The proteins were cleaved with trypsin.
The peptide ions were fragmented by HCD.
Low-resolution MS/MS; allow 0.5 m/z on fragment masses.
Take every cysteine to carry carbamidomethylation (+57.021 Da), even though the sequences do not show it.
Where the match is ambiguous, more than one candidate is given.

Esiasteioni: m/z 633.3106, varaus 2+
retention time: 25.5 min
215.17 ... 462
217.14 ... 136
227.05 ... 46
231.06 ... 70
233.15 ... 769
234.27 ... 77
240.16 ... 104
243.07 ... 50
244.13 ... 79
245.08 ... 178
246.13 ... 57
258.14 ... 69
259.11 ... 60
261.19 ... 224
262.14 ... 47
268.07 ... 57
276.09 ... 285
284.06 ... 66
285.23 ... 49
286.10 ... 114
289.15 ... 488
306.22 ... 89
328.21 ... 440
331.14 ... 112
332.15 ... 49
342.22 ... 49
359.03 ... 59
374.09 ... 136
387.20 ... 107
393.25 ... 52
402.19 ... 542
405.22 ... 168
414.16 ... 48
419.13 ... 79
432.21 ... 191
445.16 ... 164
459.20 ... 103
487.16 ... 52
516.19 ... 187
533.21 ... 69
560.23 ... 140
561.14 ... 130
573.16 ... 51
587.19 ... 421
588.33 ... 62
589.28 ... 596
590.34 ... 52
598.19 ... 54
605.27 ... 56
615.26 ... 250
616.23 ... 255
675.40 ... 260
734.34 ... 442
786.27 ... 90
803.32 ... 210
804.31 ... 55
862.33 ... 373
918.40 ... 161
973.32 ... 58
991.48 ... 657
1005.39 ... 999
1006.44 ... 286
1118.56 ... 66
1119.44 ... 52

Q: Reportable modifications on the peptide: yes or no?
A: No, none.

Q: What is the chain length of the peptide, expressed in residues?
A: Residues: 11.

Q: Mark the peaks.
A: y3 +GVR (331.14); y4 +T (432.21); y6 +NE (675.40); y7 +Q (803.32); y7++ (402.19); y8 +D (918.40); y9 +S (1005.39); y10 +L (1118.56); y10++ (560.23); b2 +FL (261.19); y4-H2O (414.16); y7-NH3 (786.27); b2-H2O (243.07); b2-NH3 (244.13); b4-H2O (445.16); b5-H2O (573.16); a2 (233.15); y7 13C (804.31); y9 13C (1006.44); y10 13C (1119.44)

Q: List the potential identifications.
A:
- FLSDQNETGVR (confidence 99%)

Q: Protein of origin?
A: Anti-sigma-X factor RsiX (rsiX, P35166), residues 216 to 226.

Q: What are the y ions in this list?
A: y3, y4, y6, y7, y8, y9 and y10.

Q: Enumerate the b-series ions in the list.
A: b2.

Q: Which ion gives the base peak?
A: At m/z 1005.39 the ion is y9, which denotes the last 9 residues (SDQNETGVR), charge 1+.